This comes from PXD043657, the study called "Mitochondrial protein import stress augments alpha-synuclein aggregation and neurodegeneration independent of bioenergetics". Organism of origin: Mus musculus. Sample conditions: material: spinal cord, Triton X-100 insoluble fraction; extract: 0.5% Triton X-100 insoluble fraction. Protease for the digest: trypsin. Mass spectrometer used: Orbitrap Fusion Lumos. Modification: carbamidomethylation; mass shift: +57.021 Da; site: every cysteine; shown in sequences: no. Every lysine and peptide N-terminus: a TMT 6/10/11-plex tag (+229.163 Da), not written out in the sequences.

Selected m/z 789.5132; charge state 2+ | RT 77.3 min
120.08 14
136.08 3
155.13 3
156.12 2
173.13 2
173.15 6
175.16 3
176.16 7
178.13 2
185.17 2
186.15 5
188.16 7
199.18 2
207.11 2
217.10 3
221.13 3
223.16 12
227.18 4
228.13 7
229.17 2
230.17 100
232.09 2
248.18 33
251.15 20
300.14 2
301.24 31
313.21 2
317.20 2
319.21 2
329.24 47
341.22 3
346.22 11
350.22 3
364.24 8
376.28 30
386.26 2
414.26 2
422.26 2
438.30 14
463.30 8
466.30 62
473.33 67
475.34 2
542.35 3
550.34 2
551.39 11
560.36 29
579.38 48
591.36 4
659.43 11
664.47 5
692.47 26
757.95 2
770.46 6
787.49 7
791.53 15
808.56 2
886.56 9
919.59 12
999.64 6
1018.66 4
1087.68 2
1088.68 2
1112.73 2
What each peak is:
199.18: int(LI-CO)
223.16: int(HL-CO)
227.18: int(LI)
228.13: int(VQ)
230.17: tag ion
251.15: int(HL)
301.24: a1
329.24: b1
341.22: int(IVQ)
364.24: int(HLI)
376.28: y1
438.30: a2
463.30: int(HLIV)
466.30: b2
473.33: y2
542.35: y3-H2O
551.39: a3
560.36: y3
579.38: b3
659.43: y4
664.47: a4
692.47: b4
770.46: y5-NH3
787.49: y5
791.53: b5
886.56: y6
919.59: b6
999.64: y7
1018.66: b7
1087.68: b8-H2O
1088.68: b8-H2O M+1
1112.73: y8
Top candidate: VHLIVQVSPK - 99%
Chemical formula: C68[13C]8H130N16[15N]2O17; Calculated mass: 1577.0070 Da; Precursor mass error: +3.0 ppm; Share of listed intensity explained: 81%; Protein match: Neurotrimin (Ntm, Q99PJ0); Position in protein: 128-137; Species: Mus musculus; Residues whose order the peaks leave open: none